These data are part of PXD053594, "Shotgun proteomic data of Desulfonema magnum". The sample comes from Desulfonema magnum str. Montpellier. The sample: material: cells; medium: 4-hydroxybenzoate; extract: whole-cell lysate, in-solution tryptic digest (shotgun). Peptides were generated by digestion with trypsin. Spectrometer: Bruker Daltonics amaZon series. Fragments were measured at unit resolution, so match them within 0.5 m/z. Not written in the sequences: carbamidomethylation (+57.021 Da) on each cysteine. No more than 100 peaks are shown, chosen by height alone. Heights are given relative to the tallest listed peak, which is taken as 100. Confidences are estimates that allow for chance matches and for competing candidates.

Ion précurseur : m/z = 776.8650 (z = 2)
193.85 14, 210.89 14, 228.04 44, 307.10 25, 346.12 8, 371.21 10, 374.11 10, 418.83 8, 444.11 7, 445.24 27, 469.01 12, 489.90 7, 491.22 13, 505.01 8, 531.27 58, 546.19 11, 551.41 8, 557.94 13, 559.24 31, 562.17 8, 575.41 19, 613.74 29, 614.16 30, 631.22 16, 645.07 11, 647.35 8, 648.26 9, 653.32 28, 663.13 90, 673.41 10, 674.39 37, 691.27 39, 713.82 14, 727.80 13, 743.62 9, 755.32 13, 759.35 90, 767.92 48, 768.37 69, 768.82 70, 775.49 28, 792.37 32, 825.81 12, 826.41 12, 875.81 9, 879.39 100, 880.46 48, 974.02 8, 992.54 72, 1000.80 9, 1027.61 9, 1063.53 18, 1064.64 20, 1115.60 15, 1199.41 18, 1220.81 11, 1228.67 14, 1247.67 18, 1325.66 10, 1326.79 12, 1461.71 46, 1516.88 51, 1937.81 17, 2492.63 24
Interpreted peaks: 879.39 y7, 663.13 y11²⁺, 992.54 y8, 768.82 prec-NH3²⁺, 531.27 y4, 767.92 prec-H2O²⁺, 880.46 y7 isotope, 228.04 b2, 691.27 y5, 674.39 b6, 792.37 y6, 614.16 y10²⁺, 307.10 y2, 1063.53 y9, 1228.67 b11-H2O, 727.80 y12²⁺, 1325.66 y11, 444.11 y3
Candidate sequences:
- VQVYALSTCSHCK - 99%
PTMs: only the fixed ones; Theoretical neutral mass: 1551.7174 Da; Error: -1.2 ppm; Matched intensity: 47%; Bonds covered: 11 of 12; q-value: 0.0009; From protein: Glutaredoxin (dnm_078560, A0A975GSC8); Position in protein: 6-18; Precursor neutral mass: 1551.715 Da; Residues whose order the peaks leave open: C12-K13